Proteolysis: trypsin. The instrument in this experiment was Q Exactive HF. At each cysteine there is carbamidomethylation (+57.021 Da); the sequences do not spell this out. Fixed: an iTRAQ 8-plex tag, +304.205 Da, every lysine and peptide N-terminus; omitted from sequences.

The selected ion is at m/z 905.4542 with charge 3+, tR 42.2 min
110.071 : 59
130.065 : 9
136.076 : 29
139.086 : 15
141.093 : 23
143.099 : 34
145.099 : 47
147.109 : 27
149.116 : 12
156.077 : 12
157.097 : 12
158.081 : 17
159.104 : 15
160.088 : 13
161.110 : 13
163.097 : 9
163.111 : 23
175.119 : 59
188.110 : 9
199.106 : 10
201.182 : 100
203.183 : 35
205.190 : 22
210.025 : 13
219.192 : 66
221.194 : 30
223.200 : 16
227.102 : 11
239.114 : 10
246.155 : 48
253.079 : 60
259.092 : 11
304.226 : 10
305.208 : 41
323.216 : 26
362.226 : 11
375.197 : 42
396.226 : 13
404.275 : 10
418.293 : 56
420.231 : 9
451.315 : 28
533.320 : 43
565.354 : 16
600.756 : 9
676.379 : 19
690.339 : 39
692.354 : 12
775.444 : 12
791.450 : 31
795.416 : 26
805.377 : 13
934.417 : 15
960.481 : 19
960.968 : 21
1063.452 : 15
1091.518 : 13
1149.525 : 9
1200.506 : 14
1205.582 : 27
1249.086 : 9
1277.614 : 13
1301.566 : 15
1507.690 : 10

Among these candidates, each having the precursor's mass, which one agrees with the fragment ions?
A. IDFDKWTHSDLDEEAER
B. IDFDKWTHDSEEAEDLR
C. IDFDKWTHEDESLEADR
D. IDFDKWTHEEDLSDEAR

(D)

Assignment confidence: 99%
Identified fragments:
110.071 → immonium H
175.119 → y1+
246.155 → y2+
375.197 → y3+
418.293 → b1+
533.320 → b2+
600.756 → y10++
690.339 → y6+
795.416 → b4+
805.377 → y7+
934.417 → y8+
960.481 → y13++
1063.452 → y9+
1091.518 → y15++
1200.506 → y10+
1301.566 → y11+